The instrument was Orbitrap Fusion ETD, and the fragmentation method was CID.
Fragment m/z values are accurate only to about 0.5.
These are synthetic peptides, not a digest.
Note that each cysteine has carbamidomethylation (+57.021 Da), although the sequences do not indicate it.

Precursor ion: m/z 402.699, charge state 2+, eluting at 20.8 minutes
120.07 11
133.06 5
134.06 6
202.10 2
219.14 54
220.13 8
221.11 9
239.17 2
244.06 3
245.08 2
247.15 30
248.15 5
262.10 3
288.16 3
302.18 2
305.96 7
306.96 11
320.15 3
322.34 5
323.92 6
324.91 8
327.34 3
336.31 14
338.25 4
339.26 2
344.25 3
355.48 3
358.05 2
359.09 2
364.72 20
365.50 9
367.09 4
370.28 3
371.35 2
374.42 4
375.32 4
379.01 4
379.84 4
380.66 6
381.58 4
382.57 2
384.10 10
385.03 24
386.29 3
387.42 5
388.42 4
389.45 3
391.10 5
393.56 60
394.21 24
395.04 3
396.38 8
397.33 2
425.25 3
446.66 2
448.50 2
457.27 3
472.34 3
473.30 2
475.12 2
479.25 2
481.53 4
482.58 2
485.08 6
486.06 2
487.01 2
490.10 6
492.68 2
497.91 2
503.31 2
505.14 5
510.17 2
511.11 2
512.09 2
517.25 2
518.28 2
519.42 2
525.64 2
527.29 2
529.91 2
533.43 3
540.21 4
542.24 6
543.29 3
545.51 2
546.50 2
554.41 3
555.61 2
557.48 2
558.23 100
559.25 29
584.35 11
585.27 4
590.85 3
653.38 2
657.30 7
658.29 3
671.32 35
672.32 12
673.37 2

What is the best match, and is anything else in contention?
FVTHVSD
Estimated confidence: very high, 99%

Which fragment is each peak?
y1 at 134.06, a2 at 219.14, y2 at 221.11, b2 at 247.15, b6^2 at 336.31, parent-H2O^2 at 393.56, y5-H2O at 540.21, y5 at 558.23, y5 13C at 559.25, b5 at 584.35, b5 13C at 585.27, y6 at 657.30, y6 13C at 658.29, b6 at 671.32, b6 13C at 672.32

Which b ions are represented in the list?
b2, b5 and b6.

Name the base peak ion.
The peak at m/z 558.23 belongs to y5, i.e. the last 5 residues (THVSD), charge 1+.

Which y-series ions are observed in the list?
y1, y2, y5 and y6.

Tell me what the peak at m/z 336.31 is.
Ion b6^2 is the peak at m/z 336.31: the first 6 residues (FVTHVS), charge 2+.